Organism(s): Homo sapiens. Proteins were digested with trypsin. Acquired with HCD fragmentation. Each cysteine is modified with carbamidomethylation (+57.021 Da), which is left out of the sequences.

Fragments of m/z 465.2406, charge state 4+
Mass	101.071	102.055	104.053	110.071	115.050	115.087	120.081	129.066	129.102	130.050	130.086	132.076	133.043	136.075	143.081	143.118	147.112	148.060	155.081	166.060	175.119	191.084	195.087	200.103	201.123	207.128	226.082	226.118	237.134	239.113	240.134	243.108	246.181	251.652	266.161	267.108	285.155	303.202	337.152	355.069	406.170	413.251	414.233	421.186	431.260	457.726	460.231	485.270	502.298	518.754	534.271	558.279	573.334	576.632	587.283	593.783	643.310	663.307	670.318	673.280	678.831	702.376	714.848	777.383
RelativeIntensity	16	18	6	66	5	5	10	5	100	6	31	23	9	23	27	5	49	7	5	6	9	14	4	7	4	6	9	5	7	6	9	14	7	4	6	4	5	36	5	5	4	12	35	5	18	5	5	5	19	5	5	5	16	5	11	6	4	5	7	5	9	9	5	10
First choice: NQYEKHKEVEAAQGVK, 99%
Monoisotopic mass: 1856.9381 Da
Precursor error: -2.6 ppm
Explained intensity: 70%
Bond coverage: 10 of 15
Protein match: Eukaryotic translation initiation factor 5B (EIF5B, O60841)
Position in protein: 917-932
Order taken from the database: N1-Q2, E4-K5, H6-V9
Explained peaks:
101.071  immonium Q
102.055  immonium E
110.071  immonium H
115.087  internal-AA-CO
129.102  y1-H2O
130.086  y1-NH3
136.075  immonium Y
143.081  internal-AA
147.112  y1
200.103  internal-AQ
226.082  b2-NH3
243.108  b2
246.181  y2
251.652  y5^2
266.161  internal-KH
285.155  internal-QGV
303.202  y3
406.170  b3
413.251  y4-H2O
414.233  y4-NH3
431.260  y4
485.270  y5-NH3
502.298  y5
573.334  y6
643.310  b10^2
663.307  b5
670.318  b11-NH3^2
678.831  b11^2
702.376  y7